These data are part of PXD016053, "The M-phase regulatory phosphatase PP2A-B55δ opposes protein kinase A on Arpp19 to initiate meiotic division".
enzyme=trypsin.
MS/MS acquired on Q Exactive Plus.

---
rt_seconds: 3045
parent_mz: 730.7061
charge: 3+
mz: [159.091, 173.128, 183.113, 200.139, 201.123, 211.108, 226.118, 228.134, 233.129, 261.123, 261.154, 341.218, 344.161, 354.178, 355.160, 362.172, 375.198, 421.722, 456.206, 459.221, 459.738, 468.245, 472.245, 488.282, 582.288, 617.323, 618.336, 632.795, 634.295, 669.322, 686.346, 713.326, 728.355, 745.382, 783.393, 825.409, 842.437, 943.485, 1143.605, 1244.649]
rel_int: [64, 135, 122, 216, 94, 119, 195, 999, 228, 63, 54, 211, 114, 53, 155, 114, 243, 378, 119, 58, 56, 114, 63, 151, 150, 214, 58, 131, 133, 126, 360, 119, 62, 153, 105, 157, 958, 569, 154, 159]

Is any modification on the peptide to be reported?
No, nothing to report.

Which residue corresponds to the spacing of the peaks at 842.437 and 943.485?
The peaks are 101.048 apart, matching threonine (T) with residue mass 101.048.

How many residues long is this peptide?
Residues: 20.

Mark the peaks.
y2 261.15
y3 375.20
y4 488.28
y5 617.32
y6 745.38
y7 842.44
y7^2+ 421.72
y8 943.49
y8^2+ 472.25
y10 1143.61
y11 1244.65
b2 228.13
b3 341.22
b7 686.35
b8 783.39
y6-17 728.36
y7-17 825.41
b2-17 211.11
b5-17 468.25
b7-17 669.32
a2 200.14
int. IS-28 173.13
int. IS-18 183.11
int. IS 201.12
int. PQ 226.12
int. PY-28 233.13
int. PY 261.12
int. PYT-18 344.16
int. PQE 355.16
int. PYT 362.17
int. TPQE 456.21
int. PQEIN 582.29

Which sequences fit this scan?
INISGSNPYTSITPQEINNK
Chance of being right: 99%

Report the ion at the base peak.
The peak at m/z 228.134 is b2: the first 2 residues (IN), charge 1+.

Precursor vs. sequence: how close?
The calculated m/z is 730.7061, so the error is 0.0 ppm.